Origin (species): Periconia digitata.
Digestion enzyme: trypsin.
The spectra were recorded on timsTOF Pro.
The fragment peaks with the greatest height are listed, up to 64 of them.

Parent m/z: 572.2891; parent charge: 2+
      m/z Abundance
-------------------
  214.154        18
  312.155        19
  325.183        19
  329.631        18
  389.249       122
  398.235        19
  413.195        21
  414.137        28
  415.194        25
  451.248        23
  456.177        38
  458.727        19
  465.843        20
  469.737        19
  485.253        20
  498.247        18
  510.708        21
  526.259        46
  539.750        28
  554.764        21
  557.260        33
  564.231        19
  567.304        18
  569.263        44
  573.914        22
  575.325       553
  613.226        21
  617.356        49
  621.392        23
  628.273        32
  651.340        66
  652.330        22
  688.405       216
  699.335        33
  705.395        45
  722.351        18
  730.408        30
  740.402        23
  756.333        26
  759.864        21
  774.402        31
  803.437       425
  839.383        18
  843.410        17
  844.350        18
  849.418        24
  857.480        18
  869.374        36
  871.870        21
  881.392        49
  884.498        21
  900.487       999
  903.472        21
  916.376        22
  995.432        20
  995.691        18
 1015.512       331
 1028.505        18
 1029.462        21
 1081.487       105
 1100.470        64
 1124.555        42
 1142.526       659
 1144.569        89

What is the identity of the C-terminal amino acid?
Arginine, symbol R.

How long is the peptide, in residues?
It has 10 residues.

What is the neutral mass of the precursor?
First m/z − 1.00728, then × 2: 1142.564 Da.

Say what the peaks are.
389.249 -> y3, 575.325 -> y4, 688.405 -> y5, 803.437 -> y6, 900.487 -> y7, 1015.512 -> y8, 456.177 -> b5, 415.194 -> internal DLW

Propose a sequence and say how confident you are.
GADPDLWLTR
How sure: 99%

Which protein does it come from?
Transcription initiation factor IIF subunit beta (PDIGIT_LOCUS2305, A0A9W4XI12), residues 41 to 50.

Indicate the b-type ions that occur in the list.
b5.

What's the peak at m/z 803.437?
The m/z 803.437 peak is y6, meaning the last 6 residues (DLWLTR), charge 1+.

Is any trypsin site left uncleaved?
Zero.